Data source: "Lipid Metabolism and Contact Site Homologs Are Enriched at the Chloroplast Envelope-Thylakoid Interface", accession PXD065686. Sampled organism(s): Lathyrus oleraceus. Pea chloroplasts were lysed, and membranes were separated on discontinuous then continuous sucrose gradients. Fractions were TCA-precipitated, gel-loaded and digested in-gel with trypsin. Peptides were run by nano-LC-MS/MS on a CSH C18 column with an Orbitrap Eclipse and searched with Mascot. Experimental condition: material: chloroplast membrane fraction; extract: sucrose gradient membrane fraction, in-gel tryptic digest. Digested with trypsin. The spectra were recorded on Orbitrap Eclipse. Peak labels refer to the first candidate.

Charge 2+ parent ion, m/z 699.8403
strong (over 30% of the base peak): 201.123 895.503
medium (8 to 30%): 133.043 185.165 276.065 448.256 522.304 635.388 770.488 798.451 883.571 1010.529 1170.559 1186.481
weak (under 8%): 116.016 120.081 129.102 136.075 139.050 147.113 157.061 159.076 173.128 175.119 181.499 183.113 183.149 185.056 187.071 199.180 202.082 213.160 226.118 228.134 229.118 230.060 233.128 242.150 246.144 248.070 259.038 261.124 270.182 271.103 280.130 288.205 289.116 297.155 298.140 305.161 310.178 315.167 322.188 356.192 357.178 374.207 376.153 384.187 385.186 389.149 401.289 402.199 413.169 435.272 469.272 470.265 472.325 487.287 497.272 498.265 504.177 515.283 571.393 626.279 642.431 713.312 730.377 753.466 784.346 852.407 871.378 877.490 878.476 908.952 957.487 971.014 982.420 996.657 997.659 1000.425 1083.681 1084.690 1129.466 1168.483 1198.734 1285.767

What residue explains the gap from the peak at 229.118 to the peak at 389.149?
Delta = 160.031; match: cysteine (C) with carbamidomethylation (residue mass 160.031).

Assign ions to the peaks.
175.12 y1 | 322.19 y2 | 435.27 y3 | 522.30 y4 | 635.39 y5 | 798.45 y6 | 895.50 y7 | 448.26 y7^2 | 1010.53 y8 | 1170.56 y9 | 229.12 b2 | 389.15 b3 | 504.18 b4 | 305.16 y2-17 | 877.49 y7-18 | 878.48 y7-17 | 201.12 a2 | 233.13 internal PY-28 | 248.07 internal C[+57.0215]D-28 | 261.12 internal PY | 276.07 internal C[+57.0215]D | 374.21 internal PYL | 376.15 internal DPY | 120.08 immonium F | 133.04 immonium C(cam) | 136.08 immonium Y

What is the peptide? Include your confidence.
DLC[+57.0215]DPYLSLFR (99%)
Probably mixed in: LSNSLIQAVALLR (2+, m/z 699.43): 288.21 y2 | 315.17 b3 | 401.29 y3 | 402.20 b4 | 472.33 y4 | 515.28 b5 | 571.39 y5 | 642.43 y6 | 770.49 y7 | 883.57 y8 | 996.66 y9